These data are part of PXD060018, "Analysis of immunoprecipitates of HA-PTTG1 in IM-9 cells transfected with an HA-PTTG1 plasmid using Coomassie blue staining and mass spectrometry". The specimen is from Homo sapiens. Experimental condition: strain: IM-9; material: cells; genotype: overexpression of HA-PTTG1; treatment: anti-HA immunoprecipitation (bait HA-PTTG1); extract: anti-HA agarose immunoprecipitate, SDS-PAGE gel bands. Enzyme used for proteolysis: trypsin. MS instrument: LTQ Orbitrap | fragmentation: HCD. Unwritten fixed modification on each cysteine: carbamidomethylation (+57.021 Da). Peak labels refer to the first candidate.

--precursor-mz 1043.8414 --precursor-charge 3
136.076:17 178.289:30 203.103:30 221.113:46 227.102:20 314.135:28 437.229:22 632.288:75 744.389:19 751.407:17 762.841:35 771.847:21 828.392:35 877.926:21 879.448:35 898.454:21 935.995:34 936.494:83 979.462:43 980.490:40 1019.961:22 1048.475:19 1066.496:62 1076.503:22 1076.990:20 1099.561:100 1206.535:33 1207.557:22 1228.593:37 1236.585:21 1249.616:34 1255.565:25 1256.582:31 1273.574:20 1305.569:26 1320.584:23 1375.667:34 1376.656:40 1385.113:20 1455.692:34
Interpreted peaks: y2 at 221.113, y7 at 632.288, y11 at 1099.561, y12 at 1228.593, y13 at 1375.667, b3 at 437.229, b8 at 979.462, b9 at 1066.496, b13(2+) at 771.847, b14(2+) at 828.392, b15(2+) at 877.926, b21(2+) at 1249.616, y2-18 at 203.103, b9-18 at 1048.475, b13-18(2+) at 762.841, int(PE) at 227.102, int(SPE) at 314.135, immonium Y at 136.076
Peptide matches:
#1 WLHGNEELSPESYLVFEPLKEPGEGATT | 90%
Modifications: none
Theoretical neutral mass: 3128.4979 Da
Intensity explained: 51%
Backbone bonds with an ion: 10 of 27
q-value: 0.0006
Neutral mass: 3128.502 Da